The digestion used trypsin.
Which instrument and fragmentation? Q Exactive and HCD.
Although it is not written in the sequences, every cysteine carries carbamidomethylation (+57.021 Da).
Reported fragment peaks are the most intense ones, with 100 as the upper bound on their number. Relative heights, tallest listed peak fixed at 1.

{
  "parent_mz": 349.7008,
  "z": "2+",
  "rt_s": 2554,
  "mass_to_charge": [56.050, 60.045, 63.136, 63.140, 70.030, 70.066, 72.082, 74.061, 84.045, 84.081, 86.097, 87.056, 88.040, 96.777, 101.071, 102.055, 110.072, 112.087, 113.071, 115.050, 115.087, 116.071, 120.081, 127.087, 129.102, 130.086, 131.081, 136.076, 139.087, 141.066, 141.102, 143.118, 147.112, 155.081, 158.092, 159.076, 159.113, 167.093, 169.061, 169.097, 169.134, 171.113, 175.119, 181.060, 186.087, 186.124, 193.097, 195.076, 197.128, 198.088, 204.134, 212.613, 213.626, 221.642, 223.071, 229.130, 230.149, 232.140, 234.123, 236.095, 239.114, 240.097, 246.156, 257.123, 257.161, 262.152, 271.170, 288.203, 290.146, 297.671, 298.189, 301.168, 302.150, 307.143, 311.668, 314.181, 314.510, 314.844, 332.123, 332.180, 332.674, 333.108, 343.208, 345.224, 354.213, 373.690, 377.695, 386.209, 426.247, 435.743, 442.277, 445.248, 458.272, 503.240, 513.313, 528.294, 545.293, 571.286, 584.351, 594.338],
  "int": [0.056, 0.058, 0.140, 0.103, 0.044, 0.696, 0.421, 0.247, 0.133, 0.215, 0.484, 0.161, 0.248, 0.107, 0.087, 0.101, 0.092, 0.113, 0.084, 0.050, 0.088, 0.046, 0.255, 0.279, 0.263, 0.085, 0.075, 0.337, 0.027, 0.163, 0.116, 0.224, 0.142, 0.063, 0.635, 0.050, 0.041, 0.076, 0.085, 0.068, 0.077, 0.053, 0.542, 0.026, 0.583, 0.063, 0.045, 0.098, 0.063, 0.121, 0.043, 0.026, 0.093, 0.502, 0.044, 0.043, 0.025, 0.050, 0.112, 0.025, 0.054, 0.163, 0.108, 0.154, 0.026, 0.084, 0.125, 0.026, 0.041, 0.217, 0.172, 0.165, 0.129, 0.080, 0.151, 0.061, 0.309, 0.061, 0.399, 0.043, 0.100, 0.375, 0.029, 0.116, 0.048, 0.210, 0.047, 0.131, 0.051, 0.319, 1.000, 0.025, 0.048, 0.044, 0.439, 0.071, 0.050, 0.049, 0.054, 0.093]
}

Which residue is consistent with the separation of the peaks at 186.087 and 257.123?
Subtraction gives 71.036, which matches the residue mass of alanine (A) (71.037).

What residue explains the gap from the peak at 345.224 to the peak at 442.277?
Observed difference: 97.053. Matching residue: proline (P). Residue mass: 97.053.

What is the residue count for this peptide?
Residue count: 7.

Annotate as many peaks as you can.
mz,ion
70.07,P immonium
72.08,V immonium
87.06,a1
112.09,R-NH3 immonium
158.09,a2
169.06,b2-NH3
175.12,y1
186.09,b2
221.64,y4++
229.13,a3
239.11,b3-H2O
240.10,b3-NH3
246.16,y2
257.12,b3
257.16,y5++
345.22,y3
442.28,y4
513.31,y5
584.35,y6

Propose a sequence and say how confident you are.
NAAPVAR (prob. 0.99)

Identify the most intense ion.
At m/z 442.277: y4, corresponding to the last 4 residues (PVAR), charge 1+.

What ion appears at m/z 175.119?
The ion observed at m/z 175.119 is y1. It represents the last residue (R), charge 1+.